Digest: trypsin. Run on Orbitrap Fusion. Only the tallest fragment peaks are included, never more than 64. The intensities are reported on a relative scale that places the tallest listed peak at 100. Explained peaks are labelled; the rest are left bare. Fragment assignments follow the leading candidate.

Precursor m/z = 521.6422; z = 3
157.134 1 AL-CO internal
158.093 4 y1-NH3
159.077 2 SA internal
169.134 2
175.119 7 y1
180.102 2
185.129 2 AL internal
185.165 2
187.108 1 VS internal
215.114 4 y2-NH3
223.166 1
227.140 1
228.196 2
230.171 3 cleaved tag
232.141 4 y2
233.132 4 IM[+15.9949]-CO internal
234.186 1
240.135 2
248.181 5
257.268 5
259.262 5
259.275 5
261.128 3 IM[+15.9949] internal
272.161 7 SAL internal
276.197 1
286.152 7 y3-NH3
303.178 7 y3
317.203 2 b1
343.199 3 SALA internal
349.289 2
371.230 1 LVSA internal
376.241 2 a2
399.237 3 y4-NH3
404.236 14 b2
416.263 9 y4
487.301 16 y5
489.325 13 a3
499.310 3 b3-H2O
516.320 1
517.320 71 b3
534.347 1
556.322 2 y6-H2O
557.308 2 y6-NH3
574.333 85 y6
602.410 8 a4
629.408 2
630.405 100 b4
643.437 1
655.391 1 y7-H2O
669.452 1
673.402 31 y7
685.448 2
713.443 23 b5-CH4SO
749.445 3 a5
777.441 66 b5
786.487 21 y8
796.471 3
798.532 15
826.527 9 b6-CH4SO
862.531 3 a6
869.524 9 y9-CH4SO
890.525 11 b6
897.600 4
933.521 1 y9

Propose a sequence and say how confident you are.
[+229.1629]-SSLIM[+15.9949]LVSALAGR - very strong, 99%

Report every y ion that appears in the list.
y1, y2, y3, y4, y5, y6, y7, y8 and y9.